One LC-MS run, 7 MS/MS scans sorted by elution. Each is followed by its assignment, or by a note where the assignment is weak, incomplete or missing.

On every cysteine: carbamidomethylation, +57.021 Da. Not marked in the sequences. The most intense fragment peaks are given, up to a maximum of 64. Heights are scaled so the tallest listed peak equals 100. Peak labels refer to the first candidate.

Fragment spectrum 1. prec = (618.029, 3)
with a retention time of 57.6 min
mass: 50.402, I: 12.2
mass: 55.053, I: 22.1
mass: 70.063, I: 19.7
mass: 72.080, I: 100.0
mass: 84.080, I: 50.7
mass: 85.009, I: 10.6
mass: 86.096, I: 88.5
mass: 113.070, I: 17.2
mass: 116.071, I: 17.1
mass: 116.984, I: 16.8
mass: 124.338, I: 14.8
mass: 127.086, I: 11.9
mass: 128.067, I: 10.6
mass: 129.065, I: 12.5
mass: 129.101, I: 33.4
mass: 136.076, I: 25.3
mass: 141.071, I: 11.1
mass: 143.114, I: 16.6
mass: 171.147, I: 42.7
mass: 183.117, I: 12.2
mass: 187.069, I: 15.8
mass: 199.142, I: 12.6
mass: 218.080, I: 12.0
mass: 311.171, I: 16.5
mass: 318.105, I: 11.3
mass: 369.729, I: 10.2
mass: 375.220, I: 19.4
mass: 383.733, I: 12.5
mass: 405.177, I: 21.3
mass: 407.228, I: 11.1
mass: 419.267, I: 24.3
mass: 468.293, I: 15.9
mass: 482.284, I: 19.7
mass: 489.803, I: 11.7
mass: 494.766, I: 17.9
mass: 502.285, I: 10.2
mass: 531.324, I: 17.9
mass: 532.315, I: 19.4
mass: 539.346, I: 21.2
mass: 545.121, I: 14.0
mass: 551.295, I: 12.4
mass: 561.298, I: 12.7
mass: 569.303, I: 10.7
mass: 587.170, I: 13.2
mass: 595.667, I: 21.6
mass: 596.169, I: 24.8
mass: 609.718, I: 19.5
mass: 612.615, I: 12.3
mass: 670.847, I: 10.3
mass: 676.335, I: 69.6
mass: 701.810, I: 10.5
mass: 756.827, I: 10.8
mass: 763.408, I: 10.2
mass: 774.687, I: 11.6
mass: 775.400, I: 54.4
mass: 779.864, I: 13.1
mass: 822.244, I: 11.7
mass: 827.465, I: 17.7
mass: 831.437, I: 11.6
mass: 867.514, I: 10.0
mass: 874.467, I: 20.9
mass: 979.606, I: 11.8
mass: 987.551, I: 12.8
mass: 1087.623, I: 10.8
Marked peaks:
m/z 407.23: y3 +YPK
m/z 676.34: y6 +GPD
m/z 775.40: y7 +V
m/z 874.47: y8 +V
m/z 987.55: y9 +L
m/z 763.41: y14^2
m/z 827.47: y15^2 +K
m/z 199.14: b2 +VV
m/z 383.73: b7^2
m/z 489.80: b9^2 +VL
m/z 539.35: b10^2 +V
m/z 129.10: y1-H2O
m/z 375.22: b7-NH3^2
m/z 171.15: a2
m/z 70.06: immonium P
m/z 72.08: immonium V
m/z 84.08: immonium K-NH3
m/z 86.10: immonium L/I
m/z 136.08: immonium Y
Top hit: VVKPGNK[Carbamyl]VLVVGPDYPK
Est. probability: 0.55
Competing matches: VVK[Carbamyl]PGNKVLVVGPDYPK, 0.30
Positional isomers that this scan does not fully resolve.

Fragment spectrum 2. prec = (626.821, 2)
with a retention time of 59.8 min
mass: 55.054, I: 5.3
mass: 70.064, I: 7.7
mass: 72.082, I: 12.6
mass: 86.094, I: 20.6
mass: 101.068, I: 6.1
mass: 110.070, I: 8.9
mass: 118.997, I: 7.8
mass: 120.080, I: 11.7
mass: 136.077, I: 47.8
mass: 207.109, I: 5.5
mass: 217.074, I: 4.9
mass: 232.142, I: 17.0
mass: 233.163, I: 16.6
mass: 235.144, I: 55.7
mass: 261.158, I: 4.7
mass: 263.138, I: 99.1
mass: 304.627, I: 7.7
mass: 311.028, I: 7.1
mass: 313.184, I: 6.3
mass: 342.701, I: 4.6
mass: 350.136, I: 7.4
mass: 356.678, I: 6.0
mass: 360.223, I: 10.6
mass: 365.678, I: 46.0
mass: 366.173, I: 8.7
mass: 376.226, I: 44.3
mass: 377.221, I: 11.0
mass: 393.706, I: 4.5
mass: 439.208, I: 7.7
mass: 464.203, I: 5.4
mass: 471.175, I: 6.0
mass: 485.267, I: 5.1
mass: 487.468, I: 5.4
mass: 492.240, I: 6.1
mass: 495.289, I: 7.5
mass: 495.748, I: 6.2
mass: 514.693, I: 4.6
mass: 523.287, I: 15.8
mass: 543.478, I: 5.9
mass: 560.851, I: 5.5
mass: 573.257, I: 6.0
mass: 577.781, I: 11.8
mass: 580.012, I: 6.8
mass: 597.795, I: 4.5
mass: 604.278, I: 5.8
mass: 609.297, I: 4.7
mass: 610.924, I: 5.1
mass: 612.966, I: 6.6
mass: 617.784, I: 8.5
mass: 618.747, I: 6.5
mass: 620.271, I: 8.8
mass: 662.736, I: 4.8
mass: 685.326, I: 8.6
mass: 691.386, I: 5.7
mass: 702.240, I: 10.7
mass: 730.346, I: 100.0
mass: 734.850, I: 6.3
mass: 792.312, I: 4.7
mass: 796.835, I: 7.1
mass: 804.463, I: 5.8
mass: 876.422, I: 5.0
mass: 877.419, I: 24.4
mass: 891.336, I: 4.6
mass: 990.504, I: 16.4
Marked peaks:
m/z 232.14: y2 +GR
m/z 730.35: y7
m/z 365.68: y7^2
m/z 877.42: y8 +F
m/z 439.21: y8^2
m/z 990.50: y9 +L
m/z 495.75: y9^2
m/z 263.14: b2 +YV
m/z 376.23: b3 +L
m/z 523.29: b4 +F
m/z 691.39: b6 +PA
m/z 356.68: y7-H2O^2
m/z 235.14: a2
m/z 233.16: int LF-CO
m/z 261.16: int LF
m/z 70.06: immonium P
m/z 72.08: immonium V
m/z 86.09: immonium L/I
m/z 120.08: immonium F
m/z 136.08: immonium Y
Top hit: YVLFPATNN[Deamidated]GR
Est. probability: 0.90
Competing matches: nothing close

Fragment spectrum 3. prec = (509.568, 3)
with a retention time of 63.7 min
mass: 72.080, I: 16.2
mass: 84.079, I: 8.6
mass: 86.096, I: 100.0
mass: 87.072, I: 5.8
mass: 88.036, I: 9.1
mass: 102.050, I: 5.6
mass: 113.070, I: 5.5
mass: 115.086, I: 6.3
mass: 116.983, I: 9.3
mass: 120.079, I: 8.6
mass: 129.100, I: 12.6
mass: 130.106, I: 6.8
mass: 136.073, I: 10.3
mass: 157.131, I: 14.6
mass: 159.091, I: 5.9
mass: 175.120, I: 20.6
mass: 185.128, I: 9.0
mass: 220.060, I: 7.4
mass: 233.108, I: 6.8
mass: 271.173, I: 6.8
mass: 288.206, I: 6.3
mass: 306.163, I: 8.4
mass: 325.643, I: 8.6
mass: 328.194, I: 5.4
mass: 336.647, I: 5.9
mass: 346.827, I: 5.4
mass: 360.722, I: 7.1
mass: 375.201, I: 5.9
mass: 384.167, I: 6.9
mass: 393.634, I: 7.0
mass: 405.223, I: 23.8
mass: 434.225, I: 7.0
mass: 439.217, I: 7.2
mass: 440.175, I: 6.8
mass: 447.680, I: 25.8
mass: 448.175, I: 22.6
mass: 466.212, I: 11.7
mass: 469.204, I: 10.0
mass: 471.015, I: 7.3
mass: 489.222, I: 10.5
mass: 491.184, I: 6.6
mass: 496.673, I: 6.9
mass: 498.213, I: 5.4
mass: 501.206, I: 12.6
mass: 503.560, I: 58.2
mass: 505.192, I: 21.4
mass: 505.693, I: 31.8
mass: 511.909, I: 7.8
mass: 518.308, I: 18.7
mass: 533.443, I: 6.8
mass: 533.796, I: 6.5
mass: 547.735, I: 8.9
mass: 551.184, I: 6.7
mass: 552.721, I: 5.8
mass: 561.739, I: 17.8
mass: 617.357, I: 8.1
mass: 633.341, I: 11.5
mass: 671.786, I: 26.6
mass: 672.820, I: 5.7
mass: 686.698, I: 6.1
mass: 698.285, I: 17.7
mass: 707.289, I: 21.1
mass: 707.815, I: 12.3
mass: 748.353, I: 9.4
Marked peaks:
m/z 175.12: y1 +R
m/z 306.16: y2 +M
m/z 405.22: y3 +V
m/z 518.31: y4 +L
m/z 633.34: y5 +D
m/z 748.35: y6 +D
m/z 671.79: y11^2
m/z 707.29: y12^2 +A
m/z 185.13: b2 +LA
m/z 698.29: y12-H2O^2
m/z 157.13: a2
m/z 503.56: parent-H2O^3
m/z 72.08: immonium V
m/z 86.10: immonium L/I
Top hit: LAAQIDEDDLVMR plus a calcium ion in place of two protons (+37.947 Da), site not determined
Est. probability: 0.90
Competing matches: nothing close

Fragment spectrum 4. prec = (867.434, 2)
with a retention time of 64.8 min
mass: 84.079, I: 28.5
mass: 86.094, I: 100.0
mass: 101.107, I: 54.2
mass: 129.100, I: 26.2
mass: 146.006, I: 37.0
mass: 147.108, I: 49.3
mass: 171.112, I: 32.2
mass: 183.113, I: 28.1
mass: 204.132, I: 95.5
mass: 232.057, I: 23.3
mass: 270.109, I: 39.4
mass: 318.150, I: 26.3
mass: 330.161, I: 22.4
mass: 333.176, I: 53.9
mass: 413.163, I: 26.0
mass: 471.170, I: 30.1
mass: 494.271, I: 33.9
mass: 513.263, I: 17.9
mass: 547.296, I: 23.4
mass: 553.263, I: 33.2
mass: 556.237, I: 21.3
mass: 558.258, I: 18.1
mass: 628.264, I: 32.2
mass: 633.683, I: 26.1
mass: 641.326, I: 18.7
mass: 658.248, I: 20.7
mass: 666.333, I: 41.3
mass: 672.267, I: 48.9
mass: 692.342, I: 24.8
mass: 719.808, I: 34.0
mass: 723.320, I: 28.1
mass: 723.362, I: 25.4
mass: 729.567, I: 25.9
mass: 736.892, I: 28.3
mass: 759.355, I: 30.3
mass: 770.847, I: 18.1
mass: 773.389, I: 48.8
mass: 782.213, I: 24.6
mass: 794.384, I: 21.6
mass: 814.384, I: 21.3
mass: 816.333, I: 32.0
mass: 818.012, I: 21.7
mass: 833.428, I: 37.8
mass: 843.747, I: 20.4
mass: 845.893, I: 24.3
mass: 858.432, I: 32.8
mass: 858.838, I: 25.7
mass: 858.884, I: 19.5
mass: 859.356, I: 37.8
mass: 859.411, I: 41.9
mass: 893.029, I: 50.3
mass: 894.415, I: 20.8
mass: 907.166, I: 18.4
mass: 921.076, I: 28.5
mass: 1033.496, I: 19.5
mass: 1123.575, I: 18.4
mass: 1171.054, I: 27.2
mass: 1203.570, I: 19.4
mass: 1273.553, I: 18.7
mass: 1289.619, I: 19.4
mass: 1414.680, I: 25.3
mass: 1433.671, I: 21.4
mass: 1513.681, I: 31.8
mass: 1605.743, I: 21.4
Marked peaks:
m/z 204.13: y2 +GK
m/z 333.18: y3 +E
m/z 1033.50: y9
m/z 1203.57: y11 +GL
m/z 666.33: y12^2 +Q
m/z 773.39: y14^2 +LT
m/z 129.10: y1-H2O
m/z 1414.68: y13-H2O
m/z 513.26: b5-H2O
m/z 1513.68: b14-NH3
m/z 858.43: parent-H2O^2
m/z 84.08: immonium K-NH3
m/z 86.09: immonium L/I
m/z 101.11: immonium K
Top hit: STLTQGLATEYTLEGK + a sodium ion in place of a proton (+21.982 Da) (site open)
Est. probability: 0.35
Competing matches: nothing close

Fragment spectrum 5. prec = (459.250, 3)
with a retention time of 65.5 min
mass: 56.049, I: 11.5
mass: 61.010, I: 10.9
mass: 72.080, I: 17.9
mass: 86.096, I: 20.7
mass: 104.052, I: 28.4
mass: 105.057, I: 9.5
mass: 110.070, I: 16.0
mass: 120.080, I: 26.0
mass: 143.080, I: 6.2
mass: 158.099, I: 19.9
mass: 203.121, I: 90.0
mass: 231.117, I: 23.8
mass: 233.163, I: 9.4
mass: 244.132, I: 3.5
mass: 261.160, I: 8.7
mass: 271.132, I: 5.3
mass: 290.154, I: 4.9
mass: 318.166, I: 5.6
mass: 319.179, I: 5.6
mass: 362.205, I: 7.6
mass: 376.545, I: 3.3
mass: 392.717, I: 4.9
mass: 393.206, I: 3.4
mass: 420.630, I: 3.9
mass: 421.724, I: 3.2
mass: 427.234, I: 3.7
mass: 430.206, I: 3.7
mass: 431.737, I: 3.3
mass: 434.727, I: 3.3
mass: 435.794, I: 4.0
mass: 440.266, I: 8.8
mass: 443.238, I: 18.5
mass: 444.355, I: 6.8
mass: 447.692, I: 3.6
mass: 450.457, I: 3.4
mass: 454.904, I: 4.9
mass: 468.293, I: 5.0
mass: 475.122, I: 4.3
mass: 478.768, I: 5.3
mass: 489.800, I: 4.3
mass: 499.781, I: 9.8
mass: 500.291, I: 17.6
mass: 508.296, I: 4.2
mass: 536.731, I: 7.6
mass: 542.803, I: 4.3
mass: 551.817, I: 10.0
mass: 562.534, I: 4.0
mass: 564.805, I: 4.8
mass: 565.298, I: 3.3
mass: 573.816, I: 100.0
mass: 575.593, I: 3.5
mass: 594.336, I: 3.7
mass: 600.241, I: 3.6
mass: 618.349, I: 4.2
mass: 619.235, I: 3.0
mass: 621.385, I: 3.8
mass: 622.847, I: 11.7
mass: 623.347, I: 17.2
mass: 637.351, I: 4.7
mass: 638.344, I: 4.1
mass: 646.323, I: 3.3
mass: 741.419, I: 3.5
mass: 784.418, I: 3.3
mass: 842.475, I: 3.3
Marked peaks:
m/z 500.29: y4
m/z 637.35: y5 +H
m/z 319.18: y5^2
m/z 784.42: y6 +F
m/z 392.72: y6^2
m/z 443.24: y7^2 +T
m/z 499.78: y8^2 +L
m/z 622.85: y10^2 +VF
m/z 231.12: b2 +MV
m/z 434.73: y7-NH3^2
m/z 564.81: y9-NH3^2
m/z 203.12: a2
m/z 233.16: int FL-CO
m/z 261.16: int FL
m/z 362.21: int FLT
m/z 72.08: immonium V
m/z 86.10: immonium L/I
m/z 104.05: immonium M
m/z 110.07: immonium H
m/z 120.08: immonium F
m/z 623.35: y10^2 13C
Top hit: MVFLTFHGK[Carbamyl]PR
Est. probability: 0.85
Competing matches: nothing close

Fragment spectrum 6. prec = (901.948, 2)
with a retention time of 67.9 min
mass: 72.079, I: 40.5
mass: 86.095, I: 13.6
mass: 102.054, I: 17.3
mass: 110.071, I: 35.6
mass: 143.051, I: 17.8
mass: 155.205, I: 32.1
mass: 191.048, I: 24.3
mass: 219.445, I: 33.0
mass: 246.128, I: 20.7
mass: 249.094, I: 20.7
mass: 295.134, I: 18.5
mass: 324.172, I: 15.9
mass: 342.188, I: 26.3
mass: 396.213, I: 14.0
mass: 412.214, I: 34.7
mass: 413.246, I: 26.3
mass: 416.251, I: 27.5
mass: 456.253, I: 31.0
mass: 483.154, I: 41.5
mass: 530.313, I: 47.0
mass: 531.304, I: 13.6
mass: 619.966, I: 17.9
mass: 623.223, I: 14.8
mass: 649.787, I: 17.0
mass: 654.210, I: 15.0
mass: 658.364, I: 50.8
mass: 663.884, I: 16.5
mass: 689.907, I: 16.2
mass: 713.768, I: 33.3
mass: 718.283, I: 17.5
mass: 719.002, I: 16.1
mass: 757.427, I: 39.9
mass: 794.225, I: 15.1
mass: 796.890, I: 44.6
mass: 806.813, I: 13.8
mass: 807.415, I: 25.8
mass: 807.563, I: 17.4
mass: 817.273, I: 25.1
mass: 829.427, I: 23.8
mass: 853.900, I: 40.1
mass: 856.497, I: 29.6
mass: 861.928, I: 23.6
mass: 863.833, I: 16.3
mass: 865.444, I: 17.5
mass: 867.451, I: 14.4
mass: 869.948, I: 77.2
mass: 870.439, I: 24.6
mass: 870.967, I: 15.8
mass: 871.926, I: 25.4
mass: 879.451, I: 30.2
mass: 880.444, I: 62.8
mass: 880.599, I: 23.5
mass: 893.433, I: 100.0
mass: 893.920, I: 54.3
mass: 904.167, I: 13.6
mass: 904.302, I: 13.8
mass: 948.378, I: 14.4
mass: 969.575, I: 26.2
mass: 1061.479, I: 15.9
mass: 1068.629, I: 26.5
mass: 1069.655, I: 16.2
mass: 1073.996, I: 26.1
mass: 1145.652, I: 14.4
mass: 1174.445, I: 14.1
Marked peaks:
m/z 530.31: y6
m/z 658.36: y8 +GA
m/z 757.43: y9 +V
m/z 856.50: y10 +V
m/z 969.58: y11 +I
m/z 191.05: b1 +[Carbamyl]-M[Oxidation]
m/z 483.15: b3 +YE
m/z 456.25: y5-NH3
m/z 869.95: parent-CH4SO^2
m/z 893.43: parent-NH3^2
m/z 72.08: immonium V
m/z 86.10: immonium L/I
m/z 102.05: immonium E
m/z 110.07: immonium H
Top hit: [Carbamyl]-M[Oxidation]YEHDVIVVGAGGAGLR
Est. probability: 0.40
Competing matches: nothing close

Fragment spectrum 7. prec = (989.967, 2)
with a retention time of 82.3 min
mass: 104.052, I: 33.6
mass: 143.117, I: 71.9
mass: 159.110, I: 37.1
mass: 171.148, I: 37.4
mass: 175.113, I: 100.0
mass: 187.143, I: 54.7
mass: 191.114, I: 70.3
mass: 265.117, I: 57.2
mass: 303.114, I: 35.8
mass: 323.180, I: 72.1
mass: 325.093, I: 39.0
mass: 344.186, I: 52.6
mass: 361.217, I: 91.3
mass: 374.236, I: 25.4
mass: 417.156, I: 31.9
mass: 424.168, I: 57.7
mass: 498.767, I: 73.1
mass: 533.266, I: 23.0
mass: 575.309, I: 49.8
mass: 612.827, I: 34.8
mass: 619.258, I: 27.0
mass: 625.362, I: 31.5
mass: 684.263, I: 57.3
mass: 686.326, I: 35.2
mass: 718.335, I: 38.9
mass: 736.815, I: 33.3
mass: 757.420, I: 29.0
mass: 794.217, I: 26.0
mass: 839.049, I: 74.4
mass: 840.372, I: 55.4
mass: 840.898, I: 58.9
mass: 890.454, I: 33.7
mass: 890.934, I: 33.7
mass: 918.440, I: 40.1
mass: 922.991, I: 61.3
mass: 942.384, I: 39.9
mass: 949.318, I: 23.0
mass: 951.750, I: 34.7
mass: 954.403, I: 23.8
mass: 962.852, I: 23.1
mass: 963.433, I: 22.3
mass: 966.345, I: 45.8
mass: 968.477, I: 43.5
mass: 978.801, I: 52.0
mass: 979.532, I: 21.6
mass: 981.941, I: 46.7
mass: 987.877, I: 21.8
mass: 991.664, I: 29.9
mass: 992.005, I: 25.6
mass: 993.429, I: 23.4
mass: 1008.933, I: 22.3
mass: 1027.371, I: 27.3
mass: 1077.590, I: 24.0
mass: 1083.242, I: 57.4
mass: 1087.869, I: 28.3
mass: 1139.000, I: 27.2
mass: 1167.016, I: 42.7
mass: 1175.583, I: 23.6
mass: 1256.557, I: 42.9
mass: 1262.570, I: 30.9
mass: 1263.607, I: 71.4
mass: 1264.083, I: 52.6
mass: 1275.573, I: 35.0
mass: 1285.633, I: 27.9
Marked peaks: nothing assigned
Top hit: no peptide assigned

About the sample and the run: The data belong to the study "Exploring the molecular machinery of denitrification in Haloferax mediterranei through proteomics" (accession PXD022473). Organism: Haloferax mediterranei ATCC 33500. The study characterises the membrane proteome of the haloarchaeon Haloferax mediterranei grown anaerobically with nitrate (denitrifying conditions). Membranes were solubilised with Triton X-100 into micelles, which were enriched for denitrification enzymes by two anion-exchange chromatography steps, and the crude extract and eluates were analysed by LC-MS/MS. Sample details: strain: R-4 (ATCC 33500); material: membrane fraction (detergent micelles); genotype: wild type; treatment: anaerobic with 50 mM nitrate (denitrifying); time: 6 days anaerobic incubation; medium: 20% salt water with 0.5% yeast extract; extract: Triton X-100 solubilised membrane proteins; method: reversed-phase peptide LC, positive ESI QTOF, Auto MS/MS. Digestion protease: trypsin. Fragmentation was carried out by CID.